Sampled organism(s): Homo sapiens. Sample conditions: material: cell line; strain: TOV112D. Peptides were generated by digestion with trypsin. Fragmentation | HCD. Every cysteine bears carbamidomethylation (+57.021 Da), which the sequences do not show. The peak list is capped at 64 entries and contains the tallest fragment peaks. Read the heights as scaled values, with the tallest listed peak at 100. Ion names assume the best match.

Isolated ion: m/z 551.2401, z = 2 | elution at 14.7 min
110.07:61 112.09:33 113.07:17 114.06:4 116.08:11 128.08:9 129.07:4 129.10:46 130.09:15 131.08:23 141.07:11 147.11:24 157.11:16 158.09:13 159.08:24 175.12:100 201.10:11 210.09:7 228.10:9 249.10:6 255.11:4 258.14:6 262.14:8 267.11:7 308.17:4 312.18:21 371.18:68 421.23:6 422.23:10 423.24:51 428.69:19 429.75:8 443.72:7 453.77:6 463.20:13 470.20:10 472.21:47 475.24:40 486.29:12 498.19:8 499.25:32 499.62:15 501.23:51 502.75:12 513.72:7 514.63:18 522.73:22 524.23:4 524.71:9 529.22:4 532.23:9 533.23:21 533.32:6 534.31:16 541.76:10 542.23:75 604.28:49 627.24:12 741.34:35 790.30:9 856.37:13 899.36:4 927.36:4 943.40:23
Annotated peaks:
175.12  y1
312.18  y2
475.24  y3
604.28  y4
741.34  y5
371.18  y5^2
856.37  y6
428.69  y6^2
943.40  y7
472.21  y7^2
522.73  y8^2
159.08  b2
498.19  b5
627.24  b6
790.30  b7
927.36  b8
157.11  y1-18
158.09  y1-17
463.20  y7-18^2
513.72  y8-18^2
141.07  b2-18
228.10  b3-18
131.08  a2
470.20  a5
899.36  a8
542.23  precursor-18^2
249.10  int(HE-18)
267.11  int(HE)
110.07  imm(H)
112.09  imm(R-17)
Rank 1: GTSDHEYHR
Est. probability: 0.99
Other possibilities: none in contention
Modifications: none | Formula: C45H64N16O17 | Mass error: +1.9 ppm | Intensity explained: 62% | Organism: Homo sapiens | Precursor neutral mass: 1100.466 Da | Residues the ladder does not order: none